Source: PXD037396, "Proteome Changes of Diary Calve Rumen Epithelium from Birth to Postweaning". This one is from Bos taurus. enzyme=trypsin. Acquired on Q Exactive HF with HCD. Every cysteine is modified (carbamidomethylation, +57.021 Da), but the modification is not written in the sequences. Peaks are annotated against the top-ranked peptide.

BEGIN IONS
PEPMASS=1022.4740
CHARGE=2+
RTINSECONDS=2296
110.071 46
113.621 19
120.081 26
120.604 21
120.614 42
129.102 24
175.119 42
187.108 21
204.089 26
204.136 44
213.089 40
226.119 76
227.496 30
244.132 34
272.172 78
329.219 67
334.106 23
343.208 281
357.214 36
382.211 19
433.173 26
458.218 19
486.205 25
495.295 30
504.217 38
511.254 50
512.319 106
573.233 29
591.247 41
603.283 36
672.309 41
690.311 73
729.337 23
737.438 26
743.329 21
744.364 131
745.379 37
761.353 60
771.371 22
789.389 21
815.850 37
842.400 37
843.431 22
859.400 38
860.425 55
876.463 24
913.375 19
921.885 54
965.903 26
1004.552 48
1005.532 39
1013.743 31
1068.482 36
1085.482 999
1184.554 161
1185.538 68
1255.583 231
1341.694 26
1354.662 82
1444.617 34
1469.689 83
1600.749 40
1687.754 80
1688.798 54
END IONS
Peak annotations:
ion	m/z
y10	1085.482
y3	343.208
y12	1255.583
y11	1184.554
y7	744.364
y14	1469.689
y13	1354.662
y16	1687.754
b3-H2O	226.119
b7	690.311
a4	329.219
b9	860.425
y1	175.119
b7-H2O	672.309
y15	1600.749
int. DP	213.089
y8	859.400
b9-H2O	842.400
b4	357.214
b3	244.132
int. SMDV	433.173
int. SMD	334.106
b8-H2O	771.371
b2	187.108
b8	789.389
Interpretation: VSGISMDVAVPEDTGQDPAR
Posterior probability: 0.90
PTMs: none
Elemental formula: C84H138N24O33S
Precursor mass error: -11.9 ppm
Share of listed intensity explained: 66%
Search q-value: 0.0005
Protein: Basement membrane-specific heparan sulfate proteoglycan core protein (HSPG2, A0AAA9TDR0)
Measured neutral mass: 2042.933 Da